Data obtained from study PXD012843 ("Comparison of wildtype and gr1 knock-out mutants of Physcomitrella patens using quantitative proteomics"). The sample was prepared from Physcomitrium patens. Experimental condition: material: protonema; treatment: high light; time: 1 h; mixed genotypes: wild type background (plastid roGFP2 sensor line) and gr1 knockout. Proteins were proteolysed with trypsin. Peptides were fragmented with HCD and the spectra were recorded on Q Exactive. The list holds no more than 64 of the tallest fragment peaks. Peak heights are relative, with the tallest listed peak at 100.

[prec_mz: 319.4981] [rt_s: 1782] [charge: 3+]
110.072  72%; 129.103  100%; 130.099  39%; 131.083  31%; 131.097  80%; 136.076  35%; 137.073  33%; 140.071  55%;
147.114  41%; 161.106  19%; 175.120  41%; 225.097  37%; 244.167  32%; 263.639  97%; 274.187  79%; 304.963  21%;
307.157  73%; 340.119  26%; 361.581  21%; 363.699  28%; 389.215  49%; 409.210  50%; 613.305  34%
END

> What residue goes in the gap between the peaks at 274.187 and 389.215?
Observed 115.028, residue mass 115.027, matched to aspartate (D).

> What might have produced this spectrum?
ETLSHDVR, 99%

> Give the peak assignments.
| m/z | ion |
|---|---|
| 175.120 | y1 |
| 274.187 | y2 |
| 389.215 | y3 |
| 263.639 | y4 2+ |
| 613.305 | y5 |
| 307.157 | y5 2+ |
| 363.699 | y6 2+ |
| 225.097 | int. SH |
| 110.072 | imm. H |

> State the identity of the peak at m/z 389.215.
The m/z 389.215 peak is y3, meaning the last 3 residues (DVR), charge 1+.

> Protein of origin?
Nitrate reductase (Nia1;2, Q4LEW8), residues 648 to 655 (other genes whose proteins hold it: 1).

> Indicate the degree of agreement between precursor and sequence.
We calculate m/z 319.4980, so the error is +0.2 ppm.

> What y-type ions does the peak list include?
y1, y2, y3, y4, y5 and y6.